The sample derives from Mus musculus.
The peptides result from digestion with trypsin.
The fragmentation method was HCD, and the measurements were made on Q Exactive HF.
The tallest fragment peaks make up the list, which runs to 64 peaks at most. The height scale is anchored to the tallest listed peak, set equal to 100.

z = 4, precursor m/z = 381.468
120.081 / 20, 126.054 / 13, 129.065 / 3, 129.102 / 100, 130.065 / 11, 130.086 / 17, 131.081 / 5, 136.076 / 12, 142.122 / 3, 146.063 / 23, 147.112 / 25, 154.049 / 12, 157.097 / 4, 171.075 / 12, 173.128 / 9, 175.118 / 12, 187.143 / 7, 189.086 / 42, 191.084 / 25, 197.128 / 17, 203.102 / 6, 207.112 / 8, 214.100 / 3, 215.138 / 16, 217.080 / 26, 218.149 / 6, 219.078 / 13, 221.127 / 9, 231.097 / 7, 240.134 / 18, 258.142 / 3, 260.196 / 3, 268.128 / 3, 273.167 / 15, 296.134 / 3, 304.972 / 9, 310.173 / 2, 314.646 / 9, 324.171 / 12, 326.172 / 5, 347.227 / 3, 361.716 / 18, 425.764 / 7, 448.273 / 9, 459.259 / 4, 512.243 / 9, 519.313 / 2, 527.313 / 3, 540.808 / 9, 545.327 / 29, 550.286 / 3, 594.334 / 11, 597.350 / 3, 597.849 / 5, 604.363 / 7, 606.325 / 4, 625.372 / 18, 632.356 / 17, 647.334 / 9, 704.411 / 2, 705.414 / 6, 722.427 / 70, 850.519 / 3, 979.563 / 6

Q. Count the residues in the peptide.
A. A total of 13 residues.

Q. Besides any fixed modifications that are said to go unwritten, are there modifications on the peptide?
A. No, none to report.

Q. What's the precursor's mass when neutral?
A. Mass (neutral) 1521.843 Da, computed as (m/z − 1.00728) × 4.

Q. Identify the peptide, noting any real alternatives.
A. LSEITEKPPRPQK, 99%

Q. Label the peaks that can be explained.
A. 129.102 y1-H2O | 130.086 y1-NH3 | 147.112 y1 | 173.128 a2 | 258.142 y2-NH3 | 361.716 y6++ | 425.764 y7++ | 540.808 y9++ | 597.350 y10++ | 625.372 y5 | 722.427 y6 | 850.519 y7 | 979.563 y8
Further peaks fit a co-eluting peptide: MSPTSLK (2+), giving 219.078 b2 | 260.196 y2 | 347.227 y3 | 448.273 y4 | 545.327 y5 | 632.356 y6